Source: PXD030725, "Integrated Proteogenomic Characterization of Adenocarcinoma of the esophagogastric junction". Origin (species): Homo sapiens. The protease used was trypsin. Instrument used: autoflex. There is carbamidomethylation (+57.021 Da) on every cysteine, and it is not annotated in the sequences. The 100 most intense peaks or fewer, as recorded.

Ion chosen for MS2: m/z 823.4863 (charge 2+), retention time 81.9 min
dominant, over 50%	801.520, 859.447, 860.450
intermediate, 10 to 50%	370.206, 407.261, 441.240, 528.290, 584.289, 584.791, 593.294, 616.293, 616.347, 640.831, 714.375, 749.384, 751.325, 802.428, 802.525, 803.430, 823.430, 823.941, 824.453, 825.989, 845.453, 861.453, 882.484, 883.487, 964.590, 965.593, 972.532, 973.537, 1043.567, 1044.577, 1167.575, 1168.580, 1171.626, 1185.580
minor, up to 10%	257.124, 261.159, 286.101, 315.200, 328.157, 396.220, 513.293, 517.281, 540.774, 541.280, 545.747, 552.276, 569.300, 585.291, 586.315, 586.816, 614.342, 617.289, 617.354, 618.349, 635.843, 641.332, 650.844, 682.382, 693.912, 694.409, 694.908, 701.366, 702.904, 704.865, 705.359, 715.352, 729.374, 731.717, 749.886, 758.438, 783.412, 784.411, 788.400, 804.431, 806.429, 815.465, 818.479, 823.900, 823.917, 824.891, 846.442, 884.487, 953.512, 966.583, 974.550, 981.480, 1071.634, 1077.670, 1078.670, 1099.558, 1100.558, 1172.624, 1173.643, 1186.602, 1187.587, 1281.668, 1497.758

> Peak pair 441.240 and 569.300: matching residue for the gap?
The two peaks differ by 128.060; this matches glutamine (Q), residue mass 128.059.

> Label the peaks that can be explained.
407.261 y3 +FIK
801.520 y7
964.590 y8 +Y
1077.670 y9 +L
702.904 y12++ +QAQ
370.206 b3 +LQQ
441.240 b4 +A
569.300 b5 +Q
682.382 b6 +L
845.453 b7 +Y
758.438 y13-NH3++
552.276 b5-NH3
802.525 y7 13C
965.593 y8 13C
1078.670 y9 13C

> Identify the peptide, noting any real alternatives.
LQQAQLYPIAIFIK 99%